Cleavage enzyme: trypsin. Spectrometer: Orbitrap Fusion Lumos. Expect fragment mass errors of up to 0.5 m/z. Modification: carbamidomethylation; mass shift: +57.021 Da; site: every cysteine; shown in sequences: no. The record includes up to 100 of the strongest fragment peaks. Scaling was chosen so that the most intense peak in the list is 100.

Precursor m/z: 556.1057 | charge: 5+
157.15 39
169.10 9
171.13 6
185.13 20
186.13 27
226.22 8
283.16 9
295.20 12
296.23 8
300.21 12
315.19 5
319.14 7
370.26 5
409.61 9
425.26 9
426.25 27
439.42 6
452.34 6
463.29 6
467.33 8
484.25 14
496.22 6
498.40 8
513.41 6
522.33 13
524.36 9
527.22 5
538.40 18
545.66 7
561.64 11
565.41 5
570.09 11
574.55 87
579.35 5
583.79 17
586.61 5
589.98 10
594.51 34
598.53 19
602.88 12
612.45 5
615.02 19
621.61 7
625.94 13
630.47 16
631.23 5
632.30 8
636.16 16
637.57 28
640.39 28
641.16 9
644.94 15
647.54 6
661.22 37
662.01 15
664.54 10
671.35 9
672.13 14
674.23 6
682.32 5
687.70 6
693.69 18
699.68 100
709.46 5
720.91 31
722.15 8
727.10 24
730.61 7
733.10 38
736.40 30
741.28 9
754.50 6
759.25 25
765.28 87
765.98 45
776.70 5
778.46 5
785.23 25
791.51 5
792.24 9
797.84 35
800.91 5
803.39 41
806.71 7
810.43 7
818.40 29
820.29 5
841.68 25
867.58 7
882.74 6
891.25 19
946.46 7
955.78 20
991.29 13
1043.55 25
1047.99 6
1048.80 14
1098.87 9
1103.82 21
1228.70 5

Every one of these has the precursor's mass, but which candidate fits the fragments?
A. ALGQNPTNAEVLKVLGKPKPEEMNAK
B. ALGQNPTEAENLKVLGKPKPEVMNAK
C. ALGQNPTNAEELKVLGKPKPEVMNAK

Option: A; peptide: ALGQNPTNAEVLKVLGKPKPEEMNAK. Matching b and y ions: 31 for A, 15 for B and 21 for C.

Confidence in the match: very strong
Peak annotations: y4 at 463.29; y7 +PEE at 818.40; y8 +K at 946.46; y9 +P at 1043.55; y9^2 at 522.33; y11 +GK at 1228.70; y11^2 at 615.02; y12^2 +L at 671.35; y13^2 +V at 720.91; y14^2 +K at 785.23; y15^2 +L at 841.68; y15^3 at 561.64; y16^2 +V at 891.25; y16^3 at 594.51; y17^2 +E at 955.78; y17^3 at 637.57; y18^2 +A at 991.29; y18^3 at 661.22; y20^2 +TN at 1098.87; y20^3 at 733.10; y21^3 +P at 765.28; b2 +AL at 185.13; b4 +GQ at 370.26; b5 +N at 484.25; b7 +PT at 682.32; y3-17 at 315.19; b5-17 at 467.33; b8-18 at 778.46; b15-18^2 at 765.98; a2 at 157.15; b16^2 or y22^3 at 803.39